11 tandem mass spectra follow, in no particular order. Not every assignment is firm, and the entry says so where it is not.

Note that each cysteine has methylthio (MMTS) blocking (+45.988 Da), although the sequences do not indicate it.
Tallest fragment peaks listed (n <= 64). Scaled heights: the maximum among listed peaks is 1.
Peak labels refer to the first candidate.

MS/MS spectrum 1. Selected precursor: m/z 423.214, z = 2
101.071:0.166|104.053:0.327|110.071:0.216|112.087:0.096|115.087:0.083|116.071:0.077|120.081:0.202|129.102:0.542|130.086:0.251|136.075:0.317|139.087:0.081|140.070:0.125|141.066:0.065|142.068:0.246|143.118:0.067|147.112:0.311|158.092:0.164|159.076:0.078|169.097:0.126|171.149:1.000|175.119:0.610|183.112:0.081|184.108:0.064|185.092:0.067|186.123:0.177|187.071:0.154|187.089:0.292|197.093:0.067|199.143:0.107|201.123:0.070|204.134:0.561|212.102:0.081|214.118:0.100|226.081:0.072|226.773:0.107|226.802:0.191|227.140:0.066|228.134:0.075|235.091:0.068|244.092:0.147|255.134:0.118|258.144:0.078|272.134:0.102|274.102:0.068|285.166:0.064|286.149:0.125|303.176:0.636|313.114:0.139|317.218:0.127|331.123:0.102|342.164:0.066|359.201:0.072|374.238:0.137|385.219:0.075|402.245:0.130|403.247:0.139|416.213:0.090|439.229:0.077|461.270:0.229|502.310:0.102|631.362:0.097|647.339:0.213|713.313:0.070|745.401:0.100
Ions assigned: imm(R-NH3) (112.09), y1-NH3 (158.09), a2 (159.08), y1 (175.12), b2 (187.07), b3-H2O (226.08), b3 (244.09), b4-H2O (313.11), b4 (331.12), y3 (359.20)
Proposed sequence: EGGSRSPR [medium]

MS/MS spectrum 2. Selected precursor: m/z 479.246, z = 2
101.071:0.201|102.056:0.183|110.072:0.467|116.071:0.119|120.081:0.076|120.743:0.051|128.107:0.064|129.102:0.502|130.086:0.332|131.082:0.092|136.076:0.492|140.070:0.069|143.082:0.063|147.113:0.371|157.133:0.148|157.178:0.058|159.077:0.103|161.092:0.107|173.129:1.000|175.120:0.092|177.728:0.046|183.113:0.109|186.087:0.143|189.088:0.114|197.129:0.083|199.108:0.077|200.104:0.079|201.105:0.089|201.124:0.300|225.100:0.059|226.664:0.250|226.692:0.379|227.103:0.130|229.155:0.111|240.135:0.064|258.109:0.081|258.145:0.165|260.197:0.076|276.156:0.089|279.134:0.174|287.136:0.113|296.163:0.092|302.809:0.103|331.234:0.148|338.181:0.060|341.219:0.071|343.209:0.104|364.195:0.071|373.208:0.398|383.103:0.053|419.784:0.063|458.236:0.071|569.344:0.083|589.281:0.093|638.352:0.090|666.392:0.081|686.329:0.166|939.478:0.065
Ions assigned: a2 (173.13), y1 (175.12), b2-H2O (183.11), b2 (201.12), y3 (343.21), y4 (458.24), y5 (589.28), b7 (686.33)
Proposed sequence: SLAPMDAPR [fairly high]

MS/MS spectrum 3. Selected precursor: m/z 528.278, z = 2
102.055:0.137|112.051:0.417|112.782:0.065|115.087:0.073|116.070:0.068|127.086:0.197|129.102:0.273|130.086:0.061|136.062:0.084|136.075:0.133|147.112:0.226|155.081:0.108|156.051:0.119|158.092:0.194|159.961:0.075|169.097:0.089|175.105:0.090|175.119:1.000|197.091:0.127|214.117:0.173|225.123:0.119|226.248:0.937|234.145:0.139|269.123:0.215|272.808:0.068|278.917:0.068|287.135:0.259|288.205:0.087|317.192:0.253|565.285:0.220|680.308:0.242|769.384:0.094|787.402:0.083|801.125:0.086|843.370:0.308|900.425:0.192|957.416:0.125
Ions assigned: none made
Proposed sequence: unidentified

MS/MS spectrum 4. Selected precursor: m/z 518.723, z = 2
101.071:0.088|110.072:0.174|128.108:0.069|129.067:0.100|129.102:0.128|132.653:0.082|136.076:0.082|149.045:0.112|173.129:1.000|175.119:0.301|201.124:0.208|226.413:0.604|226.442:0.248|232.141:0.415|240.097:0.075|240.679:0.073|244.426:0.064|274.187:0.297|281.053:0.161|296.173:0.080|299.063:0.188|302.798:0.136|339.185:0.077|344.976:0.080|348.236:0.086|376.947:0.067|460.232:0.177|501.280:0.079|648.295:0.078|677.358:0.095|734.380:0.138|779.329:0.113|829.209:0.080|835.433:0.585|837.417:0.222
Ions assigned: imm(Q) (101.07), y1 (175.12), y2 (232.14), b2-H2O (240.10), y4 (460.23), y6 (648.30), y7 (779.33)
Proposed sequence: EQMGMPMGR [fairly high]

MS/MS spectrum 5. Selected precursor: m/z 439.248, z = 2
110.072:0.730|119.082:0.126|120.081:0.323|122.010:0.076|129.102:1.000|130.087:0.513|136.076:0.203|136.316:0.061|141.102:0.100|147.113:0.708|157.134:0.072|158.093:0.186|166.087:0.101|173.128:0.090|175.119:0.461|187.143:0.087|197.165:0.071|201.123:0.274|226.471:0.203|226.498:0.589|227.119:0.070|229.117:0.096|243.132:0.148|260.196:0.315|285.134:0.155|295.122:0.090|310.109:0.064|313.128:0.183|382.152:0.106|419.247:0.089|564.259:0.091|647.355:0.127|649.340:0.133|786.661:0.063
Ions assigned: none made
Proposed sequence: unassigned

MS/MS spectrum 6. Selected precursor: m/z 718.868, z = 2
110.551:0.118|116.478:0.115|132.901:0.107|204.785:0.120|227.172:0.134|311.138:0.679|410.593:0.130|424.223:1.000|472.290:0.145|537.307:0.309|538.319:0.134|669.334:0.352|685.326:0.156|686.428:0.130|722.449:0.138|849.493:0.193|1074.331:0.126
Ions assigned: y4 (472.29), y11(2+) (669.33), y6 (686.43), y7 (849.49)
Proposed sequence: VPECLYTLPSLR [fairly high]

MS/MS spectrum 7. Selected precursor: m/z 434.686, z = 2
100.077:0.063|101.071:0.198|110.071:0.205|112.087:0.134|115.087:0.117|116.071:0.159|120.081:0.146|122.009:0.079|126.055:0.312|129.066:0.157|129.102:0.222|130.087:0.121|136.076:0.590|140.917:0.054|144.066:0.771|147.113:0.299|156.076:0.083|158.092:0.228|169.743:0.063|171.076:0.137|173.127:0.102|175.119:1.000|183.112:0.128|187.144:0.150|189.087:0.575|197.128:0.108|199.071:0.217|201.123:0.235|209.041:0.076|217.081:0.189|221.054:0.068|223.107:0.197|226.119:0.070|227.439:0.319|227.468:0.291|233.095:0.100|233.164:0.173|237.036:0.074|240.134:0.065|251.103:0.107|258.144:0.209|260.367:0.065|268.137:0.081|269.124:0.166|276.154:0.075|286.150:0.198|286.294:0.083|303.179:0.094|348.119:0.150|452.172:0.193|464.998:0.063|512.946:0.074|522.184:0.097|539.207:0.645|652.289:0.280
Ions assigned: imm(Q) (101.07), imm(R-NH3) (112.09), y1-NH3 (158.09), y1 (175.12), a2 (189.09), b2-H2O (199.07), b2 (217.08), y2-NH3 (286.15), y2 (303.18), y3 (452.17), y4-NH3 (522.18), y4 (539.21), y5 (652.29)
Proposed sequence: DTLSCQR [fairly high]

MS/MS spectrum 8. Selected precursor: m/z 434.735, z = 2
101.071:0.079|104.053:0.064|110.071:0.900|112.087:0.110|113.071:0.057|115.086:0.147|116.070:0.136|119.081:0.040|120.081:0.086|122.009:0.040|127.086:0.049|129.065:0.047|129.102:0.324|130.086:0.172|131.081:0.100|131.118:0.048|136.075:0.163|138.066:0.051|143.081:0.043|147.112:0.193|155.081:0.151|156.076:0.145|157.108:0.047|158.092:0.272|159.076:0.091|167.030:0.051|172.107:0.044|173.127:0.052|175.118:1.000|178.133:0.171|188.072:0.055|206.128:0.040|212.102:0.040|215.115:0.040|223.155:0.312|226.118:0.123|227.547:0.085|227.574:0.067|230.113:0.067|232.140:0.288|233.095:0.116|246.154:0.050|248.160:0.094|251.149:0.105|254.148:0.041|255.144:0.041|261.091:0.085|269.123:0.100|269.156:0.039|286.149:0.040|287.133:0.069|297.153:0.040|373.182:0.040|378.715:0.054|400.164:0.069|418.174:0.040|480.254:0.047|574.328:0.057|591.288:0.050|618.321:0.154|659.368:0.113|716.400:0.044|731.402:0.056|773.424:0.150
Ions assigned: none made
Proposed sequence: unknown

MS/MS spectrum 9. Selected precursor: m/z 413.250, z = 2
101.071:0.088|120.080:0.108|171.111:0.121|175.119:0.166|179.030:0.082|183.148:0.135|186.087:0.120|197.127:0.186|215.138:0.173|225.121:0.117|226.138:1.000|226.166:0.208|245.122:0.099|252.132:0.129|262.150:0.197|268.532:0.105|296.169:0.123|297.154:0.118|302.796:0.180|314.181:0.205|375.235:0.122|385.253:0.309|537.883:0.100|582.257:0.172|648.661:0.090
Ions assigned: none made
Proposed sequence: not identified

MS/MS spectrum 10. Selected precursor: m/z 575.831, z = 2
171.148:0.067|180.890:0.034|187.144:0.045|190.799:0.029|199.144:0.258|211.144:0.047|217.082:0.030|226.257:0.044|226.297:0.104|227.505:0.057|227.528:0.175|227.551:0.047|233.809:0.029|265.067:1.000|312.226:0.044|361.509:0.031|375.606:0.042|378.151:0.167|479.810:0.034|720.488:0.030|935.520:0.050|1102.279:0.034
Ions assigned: none made
Proposed sequence: unassigned

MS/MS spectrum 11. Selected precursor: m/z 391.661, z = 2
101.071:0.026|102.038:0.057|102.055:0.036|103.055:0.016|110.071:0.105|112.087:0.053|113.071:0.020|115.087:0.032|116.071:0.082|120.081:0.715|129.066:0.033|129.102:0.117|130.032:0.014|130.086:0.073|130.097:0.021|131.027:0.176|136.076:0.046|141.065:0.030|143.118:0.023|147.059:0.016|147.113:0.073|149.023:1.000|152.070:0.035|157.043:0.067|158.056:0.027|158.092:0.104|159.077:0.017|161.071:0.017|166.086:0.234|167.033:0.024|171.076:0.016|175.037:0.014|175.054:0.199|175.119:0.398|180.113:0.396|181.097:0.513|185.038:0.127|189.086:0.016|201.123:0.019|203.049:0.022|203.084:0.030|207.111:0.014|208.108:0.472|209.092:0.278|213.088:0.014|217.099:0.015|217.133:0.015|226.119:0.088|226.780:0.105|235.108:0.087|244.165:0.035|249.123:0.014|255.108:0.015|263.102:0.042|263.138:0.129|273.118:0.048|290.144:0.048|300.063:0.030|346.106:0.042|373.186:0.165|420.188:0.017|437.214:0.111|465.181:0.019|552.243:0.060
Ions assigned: none made
Proposed sequence: not identified

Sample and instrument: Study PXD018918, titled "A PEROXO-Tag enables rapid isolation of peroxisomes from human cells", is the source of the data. Sample: Homo sapiens. The study introduces a peroxisome-targeted 3XHA epitope tag (PEROXO-Tag) and an anti-HA immunoprecipitation workflow for rapid isolation of peroxisomes from HEK293T cells, characterised by proteomics. Conditions of this sample: strain: HEK293T; material: whole-cell lysate; extract: none (whole-cell digest); pool: Control-PEROXO and HA-PEROXO cells combined, high pH fractionated. The enzyme used for digestion was trypsin. Which instrument? Q Exactive HF-X.